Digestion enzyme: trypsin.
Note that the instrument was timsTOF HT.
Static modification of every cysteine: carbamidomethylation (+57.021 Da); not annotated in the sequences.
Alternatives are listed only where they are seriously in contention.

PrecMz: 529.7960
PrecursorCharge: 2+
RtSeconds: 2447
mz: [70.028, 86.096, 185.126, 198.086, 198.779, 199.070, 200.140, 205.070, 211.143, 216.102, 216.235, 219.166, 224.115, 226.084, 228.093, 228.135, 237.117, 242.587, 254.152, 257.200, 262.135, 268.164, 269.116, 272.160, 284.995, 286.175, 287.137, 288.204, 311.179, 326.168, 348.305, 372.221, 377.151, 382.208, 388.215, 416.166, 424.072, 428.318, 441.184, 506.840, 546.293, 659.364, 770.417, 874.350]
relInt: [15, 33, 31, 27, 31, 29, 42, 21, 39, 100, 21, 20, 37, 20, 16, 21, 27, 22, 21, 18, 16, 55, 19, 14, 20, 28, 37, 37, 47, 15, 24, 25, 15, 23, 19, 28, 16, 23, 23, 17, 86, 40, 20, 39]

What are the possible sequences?
LATNLEELR
P(correct): 0.98

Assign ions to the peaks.
* 546.293 = y4
* 268.164 = b3-H2O
* 659.364 = y5
* 288.204 = y2
* 86.096 = Imm-L/I
* 185.126 = b2
* 286.175 = b3
* 382.208 = b4-H2O

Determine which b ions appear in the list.
b2 and b3.

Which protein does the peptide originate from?
Apolipoprotein A-IV (LOC125182720, A0A8B9EF10, Anser cygnoides), residues 256 to 264.

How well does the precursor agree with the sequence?
By calculation the m/z is 529.7957, which means an error of +0.6 ppm.